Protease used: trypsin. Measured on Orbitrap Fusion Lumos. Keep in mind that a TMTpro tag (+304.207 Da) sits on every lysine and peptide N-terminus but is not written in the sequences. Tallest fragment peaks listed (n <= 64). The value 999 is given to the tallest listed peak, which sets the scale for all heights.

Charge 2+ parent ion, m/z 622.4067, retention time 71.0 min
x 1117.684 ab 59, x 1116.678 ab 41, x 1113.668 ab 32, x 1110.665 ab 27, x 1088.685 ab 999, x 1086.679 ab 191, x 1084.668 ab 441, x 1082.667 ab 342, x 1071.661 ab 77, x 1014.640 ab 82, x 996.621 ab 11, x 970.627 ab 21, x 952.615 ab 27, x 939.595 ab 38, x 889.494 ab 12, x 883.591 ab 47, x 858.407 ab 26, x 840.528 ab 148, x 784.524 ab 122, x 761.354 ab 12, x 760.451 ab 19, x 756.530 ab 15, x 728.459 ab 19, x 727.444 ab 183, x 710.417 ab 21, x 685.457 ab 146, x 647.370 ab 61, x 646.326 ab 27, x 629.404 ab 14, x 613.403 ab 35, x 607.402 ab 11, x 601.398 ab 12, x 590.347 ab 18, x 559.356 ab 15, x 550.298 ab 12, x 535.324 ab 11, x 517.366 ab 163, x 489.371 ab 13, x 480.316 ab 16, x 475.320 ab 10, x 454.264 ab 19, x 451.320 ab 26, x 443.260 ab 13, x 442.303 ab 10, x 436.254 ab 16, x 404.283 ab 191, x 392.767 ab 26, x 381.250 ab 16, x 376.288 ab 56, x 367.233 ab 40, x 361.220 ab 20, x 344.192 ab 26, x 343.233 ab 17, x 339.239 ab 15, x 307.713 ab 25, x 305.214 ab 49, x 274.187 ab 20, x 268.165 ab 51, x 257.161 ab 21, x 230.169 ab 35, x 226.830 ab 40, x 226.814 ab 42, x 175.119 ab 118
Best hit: VLPAVVSVR - 0.99
Modifications: only the fixed ones
Elemental formula: C51[13C]7H103N13[15N]2O14
Matched intensity: 36%
Cleavages seen: 7 of 8
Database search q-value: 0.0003
Measured neutral mass: 1242.799 Da
Stretches of unproven order: P3-A4
Fragment ions:
175.12: y1 +R
274.19: y2 +V
361.22: y3 +S
559.36: y5 +VV
727.44: y7 +PA
840.53: y8 +L
404.28: b1 +V
517.37: b2 +L
685.46: b4 +PA
784.52: b5 +V
883.59: b6 +V
970.63: b7 +S
257.16: y2-NH3
344.19: y3-NH3
443.26: y4-NH3
710.42: y7-NH3
952.62: b7-H2O
376.29: a1
489.37: a2
756.53: a5
613.40: prec-H2O^2+
268.17: int. PAV
367.23: int. PAVV
381.25: int. LPAV
454.26: int. PAVVS
305.21: cleaved tag